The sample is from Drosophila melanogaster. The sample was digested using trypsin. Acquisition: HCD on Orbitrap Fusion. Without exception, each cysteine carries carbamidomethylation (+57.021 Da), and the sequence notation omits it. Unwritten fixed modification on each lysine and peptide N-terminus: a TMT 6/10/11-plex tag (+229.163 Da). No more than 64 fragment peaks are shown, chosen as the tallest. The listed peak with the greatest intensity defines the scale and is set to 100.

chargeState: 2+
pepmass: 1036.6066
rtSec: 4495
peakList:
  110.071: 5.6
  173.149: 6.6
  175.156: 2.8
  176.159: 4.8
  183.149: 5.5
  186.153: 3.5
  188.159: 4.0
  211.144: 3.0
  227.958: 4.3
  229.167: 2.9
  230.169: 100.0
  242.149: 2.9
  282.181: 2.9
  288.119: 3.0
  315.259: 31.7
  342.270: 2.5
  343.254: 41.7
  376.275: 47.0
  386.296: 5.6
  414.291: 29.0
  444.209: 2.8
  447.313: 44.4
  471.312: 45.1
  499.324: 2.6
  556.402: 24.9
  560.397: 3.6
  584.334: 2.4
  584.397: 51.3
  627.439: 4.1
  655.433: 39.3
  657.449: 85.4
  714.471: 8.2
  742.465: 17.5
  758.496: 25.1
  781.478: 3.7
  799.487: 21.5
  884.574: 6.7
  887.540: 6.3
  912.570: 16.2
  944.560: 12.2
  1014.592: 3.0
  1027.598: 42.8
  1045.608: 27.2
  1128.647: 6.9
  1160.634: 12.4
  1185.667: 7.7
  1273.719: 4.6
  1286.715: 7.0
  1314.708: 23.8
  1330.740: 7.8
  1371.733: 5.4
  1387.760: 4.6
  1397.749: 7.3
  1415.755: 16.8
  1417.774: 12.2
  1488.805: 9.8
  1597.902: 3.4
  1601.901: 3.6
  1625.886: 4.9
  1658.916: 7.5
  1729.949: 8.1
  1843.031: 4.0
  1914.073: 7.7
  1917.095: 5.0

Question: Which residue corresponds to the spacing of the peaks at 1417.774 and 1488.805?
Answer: A residue mass of 71.037, that of alanine (A), matches the observed gap of 71.031.

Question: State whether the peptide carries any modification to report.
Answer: Negative.

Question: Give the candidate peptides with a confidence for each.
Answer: IAGLASGLDTGETPIAK 99%

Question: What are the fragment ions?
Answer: 183.149 [internal-PI-CO]; 211.144 [internal-PI]; 230.169 [cleaved tag]; 242.149 [internal-AGL]; 282.181 [internal-PIA]; 288.119 [internal-TGE]; 315.259 [a1]; 343.254 [b1]; 376.275 [y1]; 386.296 [a2]; 414.291 [b2]; 447.313 [y2]; 471.312 [b3]; 556.402 [a4]; 560.397 [y3]; 584.397 [b4]; 627.439 [a5]; 655.433 [b5]; 657.449 [y4]; 714.471 [a6]; 742.465 [b6]; 758.496 [y5]; 781.478 [b7-H2O]; 799.487 [b7]; 884.574 [a8]; 887.540 [y6]; 912.570 [b8]; 944.560 [y7]; 1027.598 [b9]; 1045.608 [y8]; 1128.647 [b10]; 1160.634 [y9]; 1185.667 [b11]; 1273.719 [y10]; 1286.715 [a12]; 1314.708 [b12]; 1330.740 [y11]; 1387.760 [a13]; 1397.749 [b13-H2O]; 1415.755 [b13]; 1417.774 [y12]; 1488.805 [y13]; 1597.902 [a15]; 1601.901 [y14]; 1625.886 [b15]; 1658.916 [y15]; 1729.949 [y16]

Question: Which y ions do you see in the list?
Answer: y1, y2, y3, y4, y5, y6, y7, y8, y9, y10, y11, y12, y13, y14, y15 and y16.